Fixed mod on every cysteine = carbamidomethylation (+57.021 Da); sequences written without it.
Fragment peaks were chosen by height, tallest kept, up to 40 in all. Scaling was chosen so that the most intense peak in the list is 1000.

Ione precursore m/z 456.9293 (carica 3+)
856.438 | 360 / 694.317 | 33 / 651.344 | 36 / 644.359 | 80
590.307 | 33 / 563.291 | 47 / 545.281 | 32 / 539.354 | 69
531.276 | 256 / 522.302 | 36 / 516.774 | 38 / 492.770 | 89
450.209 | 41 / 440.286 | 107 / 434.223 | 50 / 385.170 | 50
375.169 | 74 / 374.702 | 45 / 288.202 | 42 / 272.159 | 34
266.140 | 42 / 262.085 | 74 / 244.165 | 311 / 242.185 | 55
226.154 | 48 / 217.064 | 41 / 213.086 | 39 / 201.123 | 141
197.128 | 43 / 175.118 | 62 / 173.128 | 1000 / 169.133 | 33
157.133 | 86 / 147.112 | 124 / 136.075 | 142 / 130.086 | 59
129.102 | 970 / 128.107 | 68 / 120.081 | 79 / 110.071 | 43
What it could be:
1. SIALKPDIPSAEK, probability 0.99
Modified residues: none
Formula: C61H105N15O20
Monoisotopic mass: 1367.7660 Da
Error: +0.0 ppm
Intensity explained: 74%
Bond coverage: 8 of 12
From protein: Osteoclast-stimulating factor 1 (CD2AP, A0A671TZT2)
Residues: 371-383
Species: Sparus aurata
Fragment ions:
y1 +K	147.11
y4 +SAE	434.22
y5 +P	531.28
y5^2	266.14
y6 +I	644.36
y8 +PD	856.44
y9^2 +K	492.77
b2 +SI	201.12
b3 +A	272.16
y1-H2O	129.10
y1-NH3	130.09
a2	173.13
a3	244.17
int. PD	213.09
int. KP	226.15
int. LK	242.19
int. PSAE	385.17

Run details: Sample: Sparus aurata. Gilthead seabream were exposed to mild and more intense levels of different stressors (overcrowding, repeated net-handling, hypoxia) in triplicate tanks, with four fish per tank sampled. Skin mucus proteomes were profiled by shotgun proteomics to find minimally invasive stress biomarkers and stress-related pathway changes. Conditions of this sample: material: skin mucus; treatment: hypoxia. Enzyme: trypsin. MS used: Q Exactive.